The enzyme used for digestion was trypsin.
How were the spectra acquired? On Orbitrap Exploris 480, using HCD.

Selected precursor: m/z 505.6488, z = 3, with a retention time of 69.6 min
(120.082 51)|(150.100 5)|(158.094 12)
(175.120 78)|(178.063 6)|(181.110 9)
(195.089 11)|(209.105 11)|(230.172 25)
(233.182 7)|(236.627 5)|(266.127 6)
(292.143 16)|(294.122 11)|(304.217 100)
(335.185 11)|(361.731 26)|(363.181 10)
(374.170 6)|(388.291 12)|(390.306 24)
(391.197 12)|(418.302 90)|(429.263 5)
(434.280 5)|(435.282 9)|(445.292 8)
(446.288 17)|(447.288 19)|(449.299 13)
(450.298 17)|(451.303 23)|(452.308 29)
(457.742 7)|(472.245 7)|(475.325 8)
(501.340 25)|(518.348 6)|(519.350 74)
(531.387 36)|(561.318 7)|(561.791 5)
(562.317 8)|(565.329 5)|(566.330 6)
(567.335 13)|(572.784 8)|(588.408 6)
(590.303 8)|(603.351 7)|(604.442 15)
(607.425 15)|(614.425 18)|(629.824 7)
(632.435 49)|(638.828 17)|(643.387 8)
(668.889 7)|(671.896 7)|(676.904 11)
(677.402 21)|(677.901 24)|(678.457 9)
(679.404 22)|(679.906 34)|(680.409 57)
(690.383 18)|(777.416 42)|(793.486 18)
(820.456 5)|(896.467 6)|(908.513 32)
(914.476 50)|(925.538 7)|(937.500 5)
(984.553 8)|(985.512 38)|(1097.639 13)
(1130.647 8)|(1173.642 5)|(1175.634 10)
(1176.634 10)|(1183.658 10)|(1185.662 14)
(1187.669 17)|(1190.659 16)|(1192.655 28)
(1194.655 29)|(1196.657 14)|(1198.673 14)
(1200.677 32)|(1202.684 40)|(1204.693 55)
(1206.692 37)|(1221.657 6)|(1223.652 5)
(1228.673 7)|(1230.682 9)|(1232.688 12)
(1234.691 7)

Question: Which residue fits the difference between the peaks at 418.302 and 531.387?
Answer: Gap: 113.085 | Match: leucine or isoleucine (L/I) | Residue mass: 113.084

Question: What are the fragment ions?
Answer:
y1 +R: 175.120
y2 +K[TMTpro]: 607.425
y2^2: 304.217
y3^2 +D: 361.731
y5 +FD: 984.553
y6 +L: 1097.639
b1 +[TMTpro]-I: 418.302
b2 +L: 531.387
b3 +F: 678.457
b4 +D: 793.486
b5 +D: 908.513
y1-17: 158.094
y4-17: 820.456
a1: 390.306
F immonium: 120.082

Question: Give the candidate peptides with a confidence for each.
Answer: [TMTpro]-ILFDDK[TMTpro]R (0.99)

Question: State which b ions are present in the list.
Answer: b1, b2, b3, b4 and b5.

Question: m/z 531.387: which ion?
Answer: Assignment for m/z 531.387: b2, i.e. the first 2 residues (IL), charge 1+.

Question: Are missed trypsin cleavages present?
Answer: 1 left uncut: after K6.